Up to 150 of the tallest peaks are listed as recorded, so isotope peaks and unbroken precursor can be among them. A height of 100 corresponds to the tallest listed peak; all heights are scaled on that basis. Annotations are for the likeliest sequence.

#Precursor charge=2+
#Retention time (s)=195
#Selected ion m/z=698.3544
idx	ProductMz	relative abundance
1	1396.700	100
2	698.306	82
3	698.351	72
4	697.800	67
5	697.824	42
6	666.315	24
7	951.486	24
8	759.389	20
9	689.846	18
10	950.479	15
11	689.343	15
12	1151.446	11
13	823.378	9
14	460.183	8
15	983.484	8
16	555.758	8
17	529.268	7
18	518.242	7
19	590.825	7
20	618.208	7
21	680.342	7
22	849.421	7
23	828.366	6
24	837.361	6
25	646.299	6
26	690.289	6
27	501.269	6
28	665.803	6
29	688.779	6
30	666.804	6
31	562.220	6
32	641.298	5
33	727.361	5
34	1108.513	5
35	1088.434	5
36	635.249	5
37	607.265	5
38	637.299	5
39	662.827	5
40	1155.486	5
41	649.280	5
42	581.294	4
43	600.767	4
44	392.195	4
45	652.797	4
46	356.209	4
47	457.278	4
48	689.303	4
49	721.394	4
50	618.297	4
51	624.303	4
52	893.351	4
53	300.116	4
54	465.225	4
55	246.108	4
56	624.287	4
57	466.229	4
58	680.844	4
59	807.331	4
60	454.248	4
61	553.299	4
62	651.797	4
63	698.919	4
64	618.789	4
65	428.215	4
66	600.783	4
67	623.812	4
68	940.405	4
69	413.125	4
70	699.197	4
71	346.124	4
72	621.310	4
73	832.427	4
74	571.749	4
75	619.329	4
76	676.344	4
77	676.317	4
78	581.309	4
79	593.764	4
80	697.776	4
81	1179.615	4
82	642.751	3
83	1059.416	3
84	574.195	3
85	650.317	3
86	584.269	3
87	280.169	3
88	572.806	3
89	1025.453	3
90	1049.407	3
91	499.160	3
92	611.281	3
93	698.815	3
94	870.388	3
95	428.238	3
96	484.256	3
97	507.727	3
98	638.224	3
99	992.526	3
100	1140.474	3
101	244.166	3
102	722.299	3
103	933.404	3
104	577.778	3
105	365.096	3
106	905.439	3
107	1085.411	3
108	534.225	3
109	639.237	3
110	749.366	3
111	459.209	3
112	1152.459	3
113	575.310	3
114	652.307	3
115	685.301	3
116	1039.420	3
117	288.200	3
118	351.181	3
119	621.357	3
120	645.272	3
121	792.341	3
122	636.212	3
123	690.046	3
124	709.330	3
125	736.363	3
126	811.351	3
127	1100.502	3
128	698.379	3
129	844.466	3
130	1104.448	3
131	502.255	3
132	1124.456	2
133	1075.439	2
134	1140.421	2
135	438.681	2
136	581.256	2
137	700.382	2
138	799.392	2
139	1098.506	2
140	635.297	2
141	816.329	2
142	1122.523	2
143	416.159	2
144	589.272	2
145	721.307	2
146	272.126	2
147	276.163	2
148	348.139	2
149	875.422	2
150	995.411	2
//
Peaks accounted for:
288.200 y_2 +IR
619.329 y_5 +TTE
849.421 y_7 +ET
950.479 y_8 +T
1179.615 y_10 +TK
676.317 b_6
1108.513 b_10
501.269 y_4-NH3
581.309 y_10-H2O++
300.116 b_3-H2O
428.215 b_4-H2O
529.268 b_5-H2O
689.343 parent-H2O++
689.846 parent-NH3++
698.351 parent++
Peptide call: ESTKTETTTEIR, probability 0.99
Mass error: +3.8 ppm; Share of listed intensity explained: 17%; Backbone bonds with an ion: 6 of 11; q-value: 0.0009; Source protein: Ankyrin-2 (ANK2, Q01484); Location: 2263-2274; Observed mass: 1394.694 Da

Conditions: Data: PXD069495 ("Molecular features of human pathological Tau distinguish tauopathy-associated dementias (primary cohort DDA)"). Species sampled: Homo sapiens. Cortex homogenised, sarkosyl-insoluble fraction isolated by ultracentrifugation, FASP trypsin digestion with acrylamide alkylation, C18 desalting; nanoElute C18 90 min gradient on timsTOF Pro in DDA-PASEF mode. Recorded for this sample: material: cerebral cortex; clinical group: chronic traumatic encephalopathy; extract: sarkosyl-insoluble fraction. Proteolysis was carried out with trypsin. Which instrument? timsTOF Pro.